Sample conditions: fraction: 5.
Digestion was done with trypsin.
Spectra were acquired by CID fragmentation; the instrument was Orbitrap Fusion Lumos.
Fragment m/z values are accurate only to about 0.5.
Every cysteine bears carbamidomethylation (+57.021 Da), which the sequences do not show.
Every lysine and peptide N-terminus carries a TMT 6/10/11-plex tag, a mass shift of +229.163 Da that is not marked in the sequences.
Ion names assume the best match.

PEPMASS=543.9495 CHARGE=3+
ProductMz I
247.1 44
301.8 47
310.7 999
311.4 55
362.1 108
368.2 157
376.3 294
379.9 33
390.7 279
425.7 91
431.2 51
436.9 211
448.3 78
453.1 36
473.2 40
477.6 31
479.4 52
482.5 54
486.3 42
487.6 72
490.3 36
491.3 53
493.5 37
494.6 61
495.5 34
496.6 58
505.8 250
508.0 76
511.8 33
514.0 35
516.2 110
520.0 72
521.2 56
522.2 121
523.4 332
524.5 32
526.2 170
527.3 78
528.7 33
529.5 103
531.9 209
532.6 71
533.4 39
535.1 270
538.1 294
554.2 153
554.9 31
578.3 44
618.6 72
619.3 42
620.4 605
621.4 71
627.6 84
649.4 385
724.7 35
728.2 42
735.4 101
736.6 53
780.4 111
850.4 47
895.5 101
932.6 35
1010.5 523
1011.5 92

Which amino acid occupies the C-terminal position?
K, that is, lysine.

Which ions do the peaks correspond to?
y3(2+)	310.7
y4(2+)	368.2
y1	376.3
b6(2+)	390.7
y5(2+)	425.7
b7(2+)	448.3
y6(2+)	491.3
b8(2+)	505.8
y2	523.4
y2 iso1	524.5
precursor-18(3+)	538.1
b9(2+)	554.2
b4	578.3
y3	620.4
y3 iso1	621.4
b10(2+)	627.6
b5	649.4
y4	735.4
y4 iso1	736.6
b6	780.4
y5	850.4
b7	895.5
b8	1010.5
b8 iso1	1011.5

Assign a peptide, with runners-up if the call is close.
GSFGAMDDPFK [99%]

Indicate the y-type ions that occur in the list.
y1, y2, y3, y4, y5 and y6.

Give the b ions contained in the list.
b4, b5, b6, b7, b8, b9 and b10.